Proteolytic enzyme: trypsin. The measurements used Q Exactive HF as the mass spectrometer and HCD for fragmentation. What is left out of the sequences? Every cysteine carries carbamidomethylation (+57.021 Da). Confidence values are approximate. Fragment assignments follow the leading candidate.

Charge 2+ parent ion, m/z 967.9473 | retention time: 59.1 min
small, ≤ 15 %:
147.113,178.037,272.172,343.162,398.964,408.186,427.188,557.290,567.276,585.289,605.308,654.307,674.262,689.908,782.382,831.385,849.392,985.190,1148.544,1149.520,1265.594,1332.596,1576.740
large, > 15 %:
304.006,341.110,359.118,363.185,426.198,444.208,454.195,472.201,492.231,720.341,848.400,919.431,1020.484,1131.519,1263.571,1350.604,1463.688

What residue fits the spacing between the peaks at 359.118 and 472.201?
Gap 113.083: leucine or isoleucine (L/I), residue mass 113.084.

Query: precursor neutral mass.
The neutral mass is 1933.880 Da, from (m/z − 1.00728) × 2.

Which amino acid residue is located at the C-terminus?
Lysine (K).

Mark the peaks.
147.113 [y_1] | 341.110 [b_4-H2O] | 343.162 [int(GGDI)] | 359.118 [b_4] | 363.185 [y_3] | 444.208 [a_5] | 454.195 [b_5-H2O] | 472.201 [b_5] | 492.231 [y_4] | 557.290 [a_6] | 567.276 [b_6-H2O] | 585.289 [b_6] | 605.308 [y_5] | 654.307 [b_7-H2O] | 720.341 [y_6] | 848.400 [y_7] | 919.431 [y_8] | 1020.484 [y_9] | 1131.519 [y_10-NH3] | 1148.544 [y_10] | 1263.571 [y_11] | 1332.596 [y_12-H2O] | 1350.604 [y_12] | 1463.688 [y_13]

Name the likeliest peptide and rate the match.
EGGDILSDQTAQDLESEK - firm, 99%

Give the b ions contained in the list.
b4, b5 and b6.

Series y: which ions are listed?
y1, y3, y4, y5, y6, y7, y8, y9, y10, y11, y12 and y13.

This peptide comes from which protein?
Apoptosis and caspase activation inhibitor (AVEN, A0A3Q1NA18), residues 291 to 308.